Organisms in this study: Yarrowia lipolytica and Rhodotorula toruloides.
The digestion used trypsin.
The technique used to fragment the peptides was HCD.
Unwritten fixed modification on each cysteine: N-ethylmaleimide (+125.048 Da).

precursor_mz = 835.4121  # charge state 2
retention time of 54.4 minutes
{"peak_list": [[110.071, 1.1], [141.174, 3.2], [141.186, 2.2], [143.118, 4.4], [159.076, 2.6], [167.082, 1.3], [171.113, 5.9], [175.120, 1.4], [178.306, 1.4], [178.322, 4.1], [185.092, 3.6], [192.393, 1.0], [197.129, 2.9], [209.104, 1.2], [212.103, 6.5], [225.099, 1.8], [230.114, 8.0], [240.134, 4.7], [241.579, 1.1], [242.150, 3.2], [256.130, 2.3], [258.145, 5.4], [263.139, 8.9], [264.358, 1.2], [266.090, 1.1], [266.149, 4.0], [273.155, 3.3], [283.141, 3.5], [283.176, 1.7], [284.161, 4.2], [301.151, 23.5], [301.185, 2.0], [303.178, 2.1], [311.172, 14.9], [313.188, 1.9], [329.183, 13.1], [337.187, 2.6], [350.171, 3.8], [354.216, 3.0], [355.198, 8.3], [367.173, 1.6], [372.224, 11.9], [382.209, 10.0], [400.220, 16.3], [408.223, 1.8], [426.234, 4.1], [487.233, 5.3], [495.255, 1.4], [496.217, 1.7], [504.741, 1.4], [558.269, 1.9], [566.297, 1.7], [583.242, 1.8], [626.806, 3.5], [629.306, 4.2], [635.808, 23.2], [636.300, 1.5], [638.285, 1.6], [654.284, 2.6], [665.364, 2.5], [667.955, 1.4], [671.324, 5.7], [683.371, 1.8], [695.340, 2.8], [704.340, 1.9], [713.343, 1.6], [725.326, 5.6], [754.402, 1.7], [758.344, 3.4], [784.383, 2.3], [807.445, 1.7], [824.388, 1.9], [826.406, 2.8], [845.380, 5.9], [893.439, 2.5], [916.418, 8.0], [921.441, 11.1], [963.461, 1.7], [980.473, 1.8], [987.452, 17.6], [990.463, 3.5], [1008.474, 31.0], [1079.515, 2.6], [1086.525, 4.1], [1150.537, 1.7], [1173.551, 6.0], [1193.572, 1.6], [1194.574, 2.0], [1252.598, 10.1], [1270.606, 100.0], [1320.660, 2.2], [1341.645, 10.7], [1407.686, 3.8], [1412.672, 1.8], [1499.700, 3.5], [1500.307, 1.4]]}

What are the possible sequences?
VASAAPSVAASEAAHSPF
Reliability: high
Competing matches: n/a

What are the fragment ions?
110.071 (H immonium); 143.118 (a2); 159.076 (internal AS); 167.082 (internal PS-H2O); 171.113 (b2); 185.092 (internal PS); 209.104 (internal AH); 212.103 (internal ASA-H2O); 225.099 (internal HS); 230.114 (internal ASA); 240.134 (b3-H2O); 242.150 (internal VAA); 256.130 (internal APS); 258.145 (b3); 263.139 (y2); 266.149 (internal PSV-H2O); 284.161 (internal PSV); 301.151 (internal ASAA); 301.185 (a4); 311.172 (b4-H2O); 329.183 (b4); 350.171 (y3); 355.198 (internal APSV); 367.173 (internal AAHS); 372.224 (a5); 382.209 (b5-H2O); 400.220 (b5); 426.234 (internal PSVAA); 487.233 (y4); 558.269 (y5); 566.297 (b7-H2O); 626.806 (y13-H2O²⁺); 629.306 (y6); 635.808 (y13²⁺); 665.364 (b8-H2O); 671.324 (y14²⁺); 683.371 (b8); 695.340 (b16-H2O²⁺); 704.340 (b16²⁺); 754.402 (b9); 758.344 (y7); 807.445 (b10-H2O); 826.406 (p-H2O²⁺); 845.380 (y8); 916.418 (y9); 987.452 (y10); 1086.525 (y11); 1173.551 (y12); 1252.598 (y13-H2O); 1270.606 (y13); 1320.660 (b15); 1341.645 (y14); 1407.686 (b16); 1412.672 (y15); 1499.700 (y16)

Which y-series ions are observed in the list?
y2, y3, y4, y5, y6, y7, y8, y9, y10, y11, y12, y13, y14, y15 and y16.